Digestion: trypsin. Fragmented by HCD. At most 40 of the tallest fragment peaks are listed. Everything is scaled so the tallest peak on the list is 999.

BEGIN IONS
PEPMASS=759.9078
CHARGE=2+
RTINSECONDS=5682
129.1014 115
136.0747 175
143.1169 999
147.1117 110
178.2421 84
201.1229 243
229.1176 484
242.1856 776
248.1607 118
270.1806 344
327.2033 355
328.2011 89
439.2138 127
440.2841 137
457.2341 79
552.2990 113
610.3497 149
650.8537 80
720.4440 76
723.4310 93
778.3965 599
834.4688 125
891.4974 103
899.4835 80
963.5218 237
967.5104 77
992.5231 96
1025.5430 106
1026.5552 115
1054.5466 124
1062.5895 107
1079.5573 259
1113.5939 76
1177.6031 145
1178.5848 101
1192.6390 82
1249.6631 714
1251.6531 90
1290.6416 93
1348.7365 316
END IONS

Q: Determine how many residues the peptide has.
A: Its length is 13 residues.

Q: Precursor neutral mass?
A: Taking the proton mass 1.00728 off the m/z and then multiplying by 2 gives 1517.801 Da.

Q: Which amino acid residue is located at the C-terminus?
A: Lysine, K.

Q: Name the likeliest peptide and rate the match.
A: VELDVENLM[+15.9949]IVTK, 99%

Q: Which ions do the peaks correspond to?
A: y(1)-H2O (129.1014), y(1) (147.1117), a(2) (201.1229), b(2) (229.1176), y(2) (248.1607), b(4)-H2O (439.2138), b(4) (457.2341), y(6) (720.4440), y(7) (834.4688), y(8) (963.5218), y(9) (1062.5895), y(10) (1177.6031)

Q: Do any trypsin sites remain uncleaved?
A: There are none.

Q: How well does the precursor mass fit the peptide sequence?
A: Error in ppm: 0.0 (calculated m/z 759.9078).

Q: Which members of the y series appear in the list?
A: y1, y2, y6, y7, y8, y9 and y10.

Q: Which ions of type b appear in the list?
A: b2 and b4.